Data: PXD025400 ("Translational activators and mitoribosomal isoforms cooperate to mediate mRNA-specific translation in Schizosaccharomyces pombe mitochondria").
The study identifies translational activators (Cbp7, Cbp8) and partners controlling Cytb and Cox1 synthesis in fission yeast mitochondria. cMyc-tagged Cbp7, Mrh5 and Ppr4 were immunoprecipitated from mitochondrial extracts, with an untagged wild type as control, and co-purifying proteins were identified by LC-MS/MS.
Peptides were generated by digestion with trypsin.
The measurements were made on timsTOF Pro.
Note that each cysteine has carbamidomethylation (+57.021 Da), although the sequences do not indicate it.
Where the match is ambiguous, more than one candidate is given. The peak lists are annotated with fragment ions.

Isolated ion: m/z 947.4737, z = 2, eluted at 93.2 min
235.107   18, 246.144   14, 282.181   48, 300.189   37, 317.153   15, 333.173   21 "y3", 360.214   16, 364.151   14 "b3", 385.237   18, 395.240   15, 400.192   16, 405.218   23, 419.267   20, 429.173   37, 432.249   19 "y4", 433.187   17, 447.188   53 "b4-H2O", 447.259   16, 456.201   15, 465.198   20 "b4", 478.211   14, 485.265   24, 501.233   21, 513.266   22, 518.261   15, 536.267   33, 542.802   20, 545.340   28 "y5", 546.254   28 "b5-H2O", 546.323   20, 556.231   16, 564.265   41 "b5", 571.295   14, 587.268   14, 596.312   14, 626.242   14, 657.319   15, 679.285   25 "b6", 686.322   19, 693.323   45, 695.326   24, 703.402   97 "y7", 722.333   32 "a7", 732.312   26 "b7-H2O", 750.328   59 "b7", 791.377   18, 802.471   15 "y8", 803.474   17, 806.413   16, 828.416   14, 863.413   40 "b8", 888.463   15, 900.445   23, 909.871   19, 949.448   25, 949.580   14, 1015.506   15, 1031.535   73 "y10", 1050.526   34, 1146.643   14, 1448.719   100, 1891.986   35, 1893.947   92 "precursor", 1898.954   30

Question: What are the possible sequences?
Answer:
1. FESTVDALDNVSALVEGK 98%
Likely also present: VLSFPVDSPFIGTMEQK, 2+, precursor 947.98. Ions: b3 300.189, b4 447.259, y6 693.323, y9 1050.526